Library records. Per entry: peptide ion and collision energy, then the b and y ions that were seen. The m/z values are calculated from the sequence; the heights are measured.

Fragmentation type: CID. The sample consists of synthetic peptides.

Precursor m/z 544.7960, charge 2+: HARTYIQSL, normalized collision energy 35
1. 209.103	44 = b2
2. 219.134	74 = y2
3. 315.161	10 = b5(2+)
4. 347.193	45 = y3
5. 365.204	19 = b3
6. 371.703	35 = b6(2+)
7. 435.733	999 = b7(2+)
8. 460.277	18 = y4
9. 466.252	14 = b4
10. 476.267	1 = y8(2+)
11. 479.249	623 = b8(2+)
12. 623.340	5 = y5
13. 629.315	52 = b5
14. 724.388	9 = y6
15. 742.399	294 = b6
16. 870.458	205 = b7
17. 880.489	87 = y7
18. 951.526	62 = y8
19. 957.490	14 = b8

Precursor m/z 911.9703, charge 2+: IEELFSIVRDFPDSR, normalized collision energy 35
1. 262.151	155 = y2
2. 372.177	18 = b3
3. 377.178	15 = y3
4. 474.231	29 = y4
5. 485.261	5 = b4
6. 496.251	3 = y8(2+)
7. 544.311	3 = b9(2+)
8. 596.309	12 = y10(2+)
9. 601.824	1 = b10(2+)
10. 621.299	591 = y5
11. 632.329	6 = b5
12. 669.844	4 = y11(2+)
13. 675.359	1 = b11(2+)
14. 719.361	12 = b6
15. 726.386	114 = y12(2+)
16. 736.326	32 = y6
17. 790.907	181 = y13(2+)
18. 832.445	16 = b7
19. 855.428	9 = y14(2+)
20. 892.427	4 = y7
21. 931.513	13 = b8
22. 991.496	8 = y8
23. 1087.615	59 = b9
24. 1104.580	11 = y9
25. 1191.612	14 = y10
26. 1202.642	884 = b10
27. 1338.680	4 = y11
28. 1349.710	69 = b11
29. 1446.763	3 = b12
30. 1451.764	1 = y12
31. 1561.790	999 = b13
32. 1580.807	2 = y13
33. 1648.822	22 = b14

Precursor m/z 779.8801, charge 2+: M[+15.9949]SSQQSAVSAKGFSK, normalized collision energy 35
1. 234.145	84 = y2
2. 235.075	51 = b2
3. 322.107	17 = b3
4. 381.213	93 = y3
5. 412.237	18 = y8(2+)
6. 438.235	461 = y4
7. 450.165	72 = b4
8. 491.272	103 = y10(2+)
9. 555.301	112 = y11(2+)
10. 561.266	118 = b11(2+)
11. 566.330	226 = y5
12. 578.224	197 = b5
13. 619.330	46 = y12(2+)
14. 637.367	289 = y6
15. 662.846	334 = y13(2+)
16. 663.311	167 = b13(2+)
17. 665.256	191 = b6
18. 706.362	255 = y14(2+)
19. 724.399	999 = y7
20. 823.467	437 = y8
21. 835.361	251 = b8
22. 894.504	491 = y9
23. 922.393	95 = b9
24. 981.536	562 = y10
25. 993.431	95 = b10
26. 1109.595	295 = y11
27. 1121.526	67 = b11
28. 1178.547	90 = b12
29. 1237.654	105 = y12
30. 1324.686	60 = y13
31. 1325.615	142 = b13
32. 1411.718	81 = y14
33. 1412.647	93 = b14

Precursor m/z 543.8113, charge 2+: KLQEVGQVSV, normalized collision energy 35
1. 205.118	372 = y2
2. 242.186	39 = b2
3. 304.187	135 = y3
4. 328.192	189 = b6(2+)
5. 370.245	163 = b3
6. 392.222	27 = b7(2+)
7. 432.245	57 = y4
8. 441.756	220 = b8(2+)
9. 485.272	855 = b9(2+)
10. 489.267	587 = y5
11. 499.287	199 = b4
12. 588.335	169 = y6
13. 598.356	808 = b5
14. 655.377	93 = b6
15. 717.378	127 = y7
16. 783.436	290 = b7
17. 845.436	29 = y8
18. 882.504	999 = b8
19. 958.520	3 = y9
20. 969.536	109 = b9

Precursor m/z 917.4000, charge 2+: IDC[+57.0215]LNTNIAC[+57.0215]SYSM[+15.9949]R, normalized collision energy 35
1. 322.154	37 = y2
2. 389.149	70 = b3
3. 409.186	214 = y3
4. 502.220	44 = y8(2+)
5. 502.233	44 = b4
6. 559.242	9 = y9(2+)
7. 572.250	108 = y4
8. 616.276	78 = b5
9. 659.282	250 = y5
10. 717.324	45 = b6
11. 803.345	223 = y13(2+)
12. 819.312	505 = y6
13. 831.367	85 = b7
14. 860.858	27 = y14(2+)
15. 890.349	999 = y7
16. 944.451	227 = b8
17. 1003.434	165 = y8
18. 1015.488	142 = b9
19. 1117.476	248 = y9
20. 1175.518	80 = b10
21. 1218.524	189 = y10
22. 1262.550	34 = b11
23. 1332.567	179 = y11
24. 1425.614	130 = b12
25. 1445.651	51 = y12
26. 1512.646	27 = b13
27. 1605.682	5 = y13
28. 1659.681	28 = b14

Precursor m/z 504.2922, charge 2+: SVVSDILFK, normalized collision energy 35
1. 147.113	5 = y1
2. 187.108	273 = b2
3. 286.176	87 = b3
4. 294.181	58 = y2
5. 318.192	1 = y5(2+)
6. 361.708	1 = y6(2+)
7. 373.208	44 = b4
8. 407.265	21 = y3
9. 411.242	115 = y7(2+)
10. 460.776	8 = y8(2+)
11. 488.235	9 = b5
12. 520.349	14 = y4
13. 601.319	12 = b6
14. 635.376	50 = y5
15. 714.403	37 = b7
16. 722.408	297 = y6
17. 821.477	999 = y7
18. 861.472	20 = b8
19. 920.545	1 = y8

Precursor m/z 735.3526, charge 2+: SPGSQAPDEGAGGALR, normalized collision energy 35
1. 242.114	17 = b3
2. 288.203	14 = y2
3. 329.146	18 = b4
4. 359.240	8 = y3
5. 365.696	3 = y8(2+)
6. 416.262	18 = y4
7. 423.209	16 = y9(2+)
8. 457.204	58 = b5
9. 471.736	26 = y10(2+)
10. 473.283	72 = y5
11. 507.254	15 = y11(2+)
12. 528.241	145 = b6
13. 544.320	32 = y6
14. 571.283	10 = y12(2+)
15. 601.342	124 = y7
16. 614.799	16 = y13(2+)
17. 625.294	11 = b7
18. 643.310	35 = y14(2+)
19. 691.837	95 = y15(2+)
20. 730.384	23 = y8
21. 740.321	3 = b8
22. 845.411	34 = y9
23. 869.364	34 = b9
24. 926.385	12 = b10
25. 942.464	999 = y10
26. 997.422	22 = b11
27. 1013.501	367 = y11
28. 1054.444	11 = b12
29. 1111.465	7 = b13
30. 1141.560	60 = y12
31. 1182.502	10 = b14
32. 1228.592	26 = y13
33. 1285.613	41 = y14
34. 1295.586	24 = b15
35. 1382.666	1 = y15

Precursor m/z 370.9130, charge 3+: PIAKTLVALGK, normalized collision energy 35
1. 147.113	59 = y1
2. 159.113	9 = y3(2+)
3. 194.631	40 = y4(2+)
4. 204.134	166 = y2
5. 205.642	37 = b4(2+)
6. 211.144	295 = b2
7. 244.166	65 = y5(2+)
8. 256.166	47 = b5(2+)
9. 282.181	171 = b3
10. 300.708	140 = y6(2+)
11. 312.708	204 = b6(2+)
12. 317.218	259 = y3
13. 351.231	63 = y7(2+)
14. 362.242	288 = b7(2+)
15. 388.255	999 = y4
16. 397.760	103 = b8(2+)
17. 410.276	627 = b4
18. 415.279	52 = y8(2+)
19. 450.797	684 = y9(2+)
20. 454.302	138 = b9(2+)
21. 482.813	49 = b10(2+)
22. 487.324	815 = y5
23. 507.340	473 = y10(2+)
24. 511.324	43 = b5
25. 600.408	253 = y6
26. 624.408	55 = b6
27. 701.456	190 = y7
28. 723.476	28 = b7
29. 794.513	29 = b8
30. 829.551	12 = y8
31. 900.588	5 = y9

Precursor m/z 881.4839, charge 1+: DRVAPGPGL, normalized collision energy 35
1. 272.135	22 = b2
2. 286.176	72 = y3
3. 343.198	38 = y4
4. 371.204	16 = b3
5. 440.250	305 = y5
6. 442.241	73 = b4
7. 511.287	57 = y6
8. 539.294	4 = b5
9. 596.315	30 = b6
10. 610.356	3 = y7
11. 693.368	3 = b7
12. 750.389	42 = b8
13. 766.457	999 = y8

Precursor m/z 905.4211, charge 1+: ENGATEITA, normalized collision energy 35
1. 301.114	3 = b3
2. 304.187	4 = y3
3. 372.151	15 = b4
4. 433.229	17 = y4
5. 473.199	73 = b5
6. 534.277	81 = y5
7. 602.242	198 = b6
8. 605.314	2 = y6
9. 662.336	167 = y7
10. 715.326	999 = b7
11. 816.373	523 = b8

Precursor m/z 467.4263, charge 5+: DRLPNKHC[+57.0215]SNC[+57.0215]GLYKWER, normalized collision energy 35
1. 175.119	117 = y1
2. 193.113	3 = b3(2+)
3. 241.640	16 = b4(2+)
4. 242.142	15 = b6(3+)
5. 245.624	80 = y3(2+)
6. 261.138	7 = y5(3+)
7. 272.135	107 = b2
8. 287.828	85 = b7(3+)
9. 298.661	53 = b5(2+)
10. 298.833	53 = y6(3+)
11. 304.162	131 = y2
12. 309.672	70 = y4(2+)
13. 341.171	32 = b8(3+)
14. 362.709	20 = b6(2+)
15. 370.182	85 = b9(3+)
16. 371.183	210 = y8(3+)
17. 385.219	297 = b3
18. 391.203	616 = y5(2+)
19. 408.196	173 = b10(3+)
20. 409.198	101 = y9(3+)
21. 431.238	115 = b7(2+)
22. 447.745	301 = y6(2+)
23. 476.256	556 = y7(2+)
24. 480.547	105 = b12(3+)
25. 482.272	68 = b4
26. 490.241	632 = y3
27. 491.552	405 = y11(3+)
28. 511.253	79 = b8(2+)
29. 518.242	124 = b13(3+)
30. 537.238	208 = y12(3+)
31. 554.769	220 = b9(2+)
32. 556.271	999 = y8(2+)
33. 572.596	54 = b14(3+)
34. 579.936	222 = y13(3+)
35. 596.315	96 = b5
36. 611.791	173 = b10(2+)
37. 613.293	323 = y9(2+)
38. 615.295	45 = b15(3+)
39. 617.951	350 = y14(3+)
40. 618.336	350 = y4
41. 650.302	102 = y15(3+)
42. 656.809	109 = y10(2+)
43. 677.321	23 = b16(3+)
44. 691.806	34 = b11(2+)
45. 720.317	135 = b12(2+)
46. 720.335	135 = b17(3+)
47. 724.410	60 = b6
48. 736.824	55 = y11(2+)
49. 776.859	212 = b13(2+)
50. 781.399	86 = y5
51. 805.354	34 = y12(2+)
52. 858.391	96 = b14(2+)
53. 861.469	5 = b7
54. 869.401	3 = y13(2+)
55. 894.483	3 = y6
56. 922.438	3 = b15(2+)
57. 926.422	1 = y14(2+)
58. 951.505	10 = y7
59. 1021.500	1 = b8
60. 1111.535	1 = y8
61. 1312.610	1 = y10

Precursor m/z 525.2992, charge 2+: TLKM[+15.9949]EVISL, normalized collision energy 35
1. 215.139	74 = b2
2. 219.134	561 = y2
3. 310.160	2 = b5(2+)
4. 332.218	145 = y3
5. 343.234	11 = b3
6. 359.694	35 = b6(2+)
7. 416.236	115 = b7(2+)
8. 431.286	24 = y4
9. 459.752	601 = b8(2+)
10. 474.775	20 = y8(2+)
11. 490.269	15 = b4
12. 560.329	6 = y5
13. 619.312	55 = b5
14. 707.364	27 = y6
15. 718.380	375 = b6
16. 831.464	999 = b7
17. 835.459	292 = y7
18. 918.496	93 = b8
19. 948.543	3 = y8

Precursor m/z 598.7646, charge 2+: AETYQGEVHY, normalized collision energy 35
1. 182.081	19 = y1
2. 201.087	214 = b2
3. 302.135	219 = b3
4. 319.140	277 = y2
5. 366.669	22 = y6(2+)
6. 418.208	263 = y3
7. 448.201	93 = y7(2+)
8. 465.198	120 = b4
9. 498.725	730 = y8(2+)
10. 508.228	303 = b9(2+)
11. 547.251	170 = y4
12. 563.246	66 = y9(2+)
13. 593.257	3 = b5
14. 604.273	292 = y5
15. 650.278	60 = b6
16. 732.331	630 = y6
17. 779.321	105 = b7
18. 878.389	139 = b8
19. 895.394	605 = y7
20. 996.442	999 = y8
21. 1015.448	100 = b9
22. 1125.485	3 = y9

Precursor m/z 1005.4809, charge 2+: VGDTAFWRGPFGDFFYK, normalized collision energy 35
1. 310.176	58 = y2
2. 373.172	13 = b4
3. 444.209	20 = b5
4. 457.245	64 = y3
5. 467.233	11 = b8(2+)
6. 539.256	3 = y9(2+)
7. 544.270	11 = b10(2+)
8. 591.277	20 = b6
9. 604.313	326 = y4
10. 617.306	8 = y10(2+)
11. 646.315	8 = b12(2+)
12. 703.828	37 = b13(2+)
13. 710.346	15 = y11(2+)
14. 719.340	30 = y5
15. 776.361	94 = y6
16. 777.357	91 = b7
17. 777.362	91 = b14(2+)
18. 783.880	85 = y12(2+)
19. 819.399	70 = y13(2+)
20. 850.896	36 = b15(2+)
21. 869.922	999 = y14(2+)
22. 923.430	46 = y7
23. 927.436	99 = y15(2+)
24. 932.428	83 = b16(2+)
25. 933.458	206 = b8
26. 955.947	82 = y16(2+)
27. 990.479	73 = b9
28. 1020.483	35 = y8
29. 1077.504	174 = y9
30. 1087.532	16 = b10
31. 1233.605	103 = y10
32. 1234.600	159 = b11
33. 1291.622	53 = b12
34. 1406.649	581 = b13
35. 1419.684	118 = y11
36. 1553.717	125 = b14
37. 1566.753	67 = y12
38. 1637.790	12 = y13
39. 1700.786	211 = b15
40. 1738.838	5 = y14
41. 1853.865	2 = y15
42. 1863.849	84 = b16
43. 1910.886	1 = y16